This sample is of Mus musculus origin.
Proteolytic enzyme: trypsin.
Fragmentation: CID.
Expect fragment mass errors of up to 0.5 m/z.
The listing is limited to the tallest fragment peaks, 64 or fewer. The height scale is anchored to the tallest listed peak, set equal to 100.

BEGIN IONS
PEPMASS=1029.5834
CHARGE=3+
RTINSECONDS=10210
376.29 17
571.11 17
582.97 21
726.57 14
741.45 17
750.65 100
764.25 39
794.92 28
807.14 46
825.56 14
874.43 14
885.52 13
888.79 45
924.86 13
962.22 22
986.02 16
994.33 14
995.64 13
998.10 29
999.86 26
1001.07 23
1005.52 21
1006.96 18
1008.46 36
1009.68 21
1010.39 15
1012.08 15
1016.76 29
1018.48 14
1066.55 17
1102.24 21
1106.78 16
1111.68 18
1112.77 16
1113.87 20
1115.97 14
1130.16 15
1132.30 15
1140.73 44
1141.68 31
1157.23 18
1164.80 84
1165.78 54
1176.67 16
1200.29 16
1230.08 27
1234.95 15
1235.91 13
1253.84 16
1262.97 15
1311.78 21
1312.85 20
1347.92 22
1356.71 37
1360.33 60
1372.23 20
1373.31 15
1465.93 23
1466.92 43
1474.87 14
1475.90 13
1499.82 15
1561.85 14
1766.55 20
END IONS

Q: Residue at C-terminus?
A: Arginine, symbol R.

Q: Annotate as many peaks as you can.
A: {"726.57": "y4", "825.56": "y5", "1164.80": "y8", "582.97": "y8^2", "1311.78": "y9", "1474.87": "y10", "794.92": "y11^2", "1234.95": "y19^2", "885.52": "b5", "1111.68": "b7", "1499.82": "b11", "750.65": "b11^2", "807.14": "b12^2", "888.79": "b13^2", "962.22": "b14^2", "1010.39": "b15^2", "1157.23": "y18-H2O^2", "741.45": "b11-H2O^2", "1356.71": "a10", "1112.77": "b7 M+1", "1165.78": "y8 M+1", "1312.85": "y9 M+1", "1475.90": "y10 M+1"}

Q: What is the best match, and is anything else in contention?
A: [TMT6plex]-LYLHELLEGSDIYFPEIVK[TMT6plex]PPR
Chance of being right: 99%

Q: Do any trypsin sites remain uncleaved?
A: No missed cleavages.